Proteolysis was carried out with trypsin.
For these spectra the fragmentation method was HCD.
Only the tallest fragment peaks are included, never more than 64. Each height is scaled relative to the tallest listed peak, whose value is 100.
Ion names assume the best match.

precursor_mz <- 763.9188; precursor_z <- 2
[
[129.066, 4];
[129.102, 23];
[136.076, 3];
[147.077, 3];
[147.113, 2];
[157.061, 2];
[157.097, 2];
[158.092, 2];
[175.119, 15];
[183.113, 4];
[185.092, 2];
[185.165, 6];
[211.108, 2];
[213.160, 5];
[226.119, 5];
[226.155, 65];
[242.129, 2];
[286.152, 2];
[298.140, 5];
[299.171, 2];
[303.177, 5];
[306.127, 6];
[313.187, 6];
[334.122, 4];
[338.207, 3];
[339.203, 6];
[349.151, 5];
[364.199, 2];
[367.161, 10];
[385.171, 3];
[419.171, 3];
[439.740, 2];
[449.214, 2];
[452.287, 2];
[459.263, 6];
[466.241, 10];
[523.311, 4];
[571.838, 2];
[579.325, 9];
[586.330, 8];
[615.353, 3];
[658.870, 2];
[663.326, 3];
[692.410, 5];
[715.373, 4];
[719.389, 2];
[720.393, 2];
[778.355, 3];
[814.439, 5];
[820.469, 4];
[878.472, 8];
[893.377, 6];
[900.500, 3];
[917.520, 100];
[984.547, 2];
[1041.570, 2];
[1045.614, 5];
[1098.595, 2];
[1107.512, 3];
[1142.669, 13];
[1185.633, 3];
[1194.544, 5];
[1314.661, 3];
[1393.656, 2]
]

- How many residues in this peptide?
  Residue count: 14.

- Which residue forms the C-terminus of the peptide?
  Arginine, R.

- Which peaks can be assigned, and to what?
  175.119 (y1+), 303.177 (y3+), 466.241 (y4+), 579.325 (y5+), 692.410 (y6+), 820.469 (y7+), 917.520 (y8+), 459.263 (y8++), 1045.614 (y9+), 523.311 (y9++), 1142.669 (y10+), 571.838 (y10++), 615.353 (y11++), 658.870 (y12++), 211.108 (b2+), 298.140 (b3+), 385.171 (b4+), 158.092 (y1-NH3+), 286.152 (y3-NH3+), 449.214 (y4-NH3+), 900.500 (y8-NH3+), 367.161 (b4-H2O+), 183.113 (a2+), 129.066 (internal GA), 157.097 (internal SP-CO), 185.092 (internal SP), 226.119 (internal PQ), 226.155 (internal PK), 313.187 (internal SPK), 339.203 (internal PQI), 452.287 (internal PQII), 136.076 (immonium Y)

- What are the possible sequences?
  (-17.03)-QVSSPKPQIIYGAR
Certainty: 0.99

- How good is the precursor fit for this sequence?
  We calculate m/z 763.9199, so the error is -1.5 ppm.

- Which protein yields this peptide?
  Tripartite motif-containing protein 5 (TRIM5, Q9C035), residues 319 to 332.

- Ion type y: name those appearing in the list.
  y1, y3, y4, y5, y6, y7, y8, y9, y10, y11 and y12.

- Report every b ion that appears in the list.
  b2, b3 and b4.